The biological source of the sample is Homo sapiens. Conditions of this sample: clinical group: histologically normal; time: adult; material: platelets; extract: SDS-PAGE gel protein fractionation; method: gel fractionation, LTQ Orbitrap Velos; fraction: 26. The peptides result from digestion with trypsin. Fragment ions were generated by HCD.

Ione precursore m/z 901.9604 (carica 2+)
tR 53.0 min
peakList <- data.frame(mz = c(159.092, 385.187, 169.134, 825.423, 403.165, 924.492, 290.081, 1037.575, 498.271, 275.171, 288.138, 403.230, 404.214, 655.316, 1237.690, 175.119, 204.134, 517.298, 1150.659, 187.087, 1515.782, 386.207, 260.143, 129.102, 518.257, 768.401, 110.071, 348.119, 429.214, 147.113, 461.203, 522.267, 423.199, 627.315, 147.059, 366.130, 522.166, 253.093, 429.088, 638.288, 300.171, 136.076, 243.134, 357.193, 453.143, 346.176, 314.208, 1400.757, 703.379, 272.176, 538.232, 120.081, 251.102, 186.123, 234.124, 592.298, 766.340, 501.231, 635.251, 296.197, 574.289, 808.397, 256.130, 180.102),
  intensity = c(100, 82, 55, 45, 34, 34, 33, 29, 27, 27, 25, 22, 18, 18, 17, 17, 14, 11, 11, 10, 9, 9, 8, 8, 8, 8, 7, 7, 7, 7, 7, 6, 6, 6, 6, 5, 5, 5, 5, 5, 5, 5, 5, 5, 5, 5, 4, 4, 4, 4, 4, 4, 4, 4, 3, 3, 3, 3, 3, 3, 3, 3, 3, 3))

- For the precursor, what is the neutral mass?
  The neutral mass is 1801.906 Da, from (m/z − 1.00728) × 2.

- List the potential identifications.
  * (carb)-LMDYSLLVGIHDVER (very strong)

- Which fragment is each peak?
  175.119 y1 | 403.230 y3 | 518.257 y4 | 655.316 y5 | 768.401 y6 | 825.423 y7 | 924.492 y8 | 1037.575 y9 | 1150.659 y10 | 1237.690 y11 | 1400.757 y12 | 1515.782 y13 | 288.138 b2 | 403.165 b3 | 766.340 b6 | 386.207 y3-NH3 | 501.231 y4-NH3 | 638.288 y5-NH3 | 808.397 y7-NH3 | 635.251 b5-H2O | 129.102 a1 | 260.143 a2 | 251.102 internal YS | 253.093 internal HD | 296.197 internal SLL-H2O | 314.208 internal SLL | 348.119 internal DYS-H2O | 366.130 internal DYS | 423.199 internal GIHD | 110.071 imm(H) | 136.076 imm(Y)

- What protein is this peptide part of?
  Phosphatidylinositol 5-phosphate 4-kinase type-2 alpha (PIP4K2A, P48426), residues 271 to 285.

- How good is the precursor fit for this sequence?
  The m/z calculates to 901.9589, so the error is +1.7 ppm.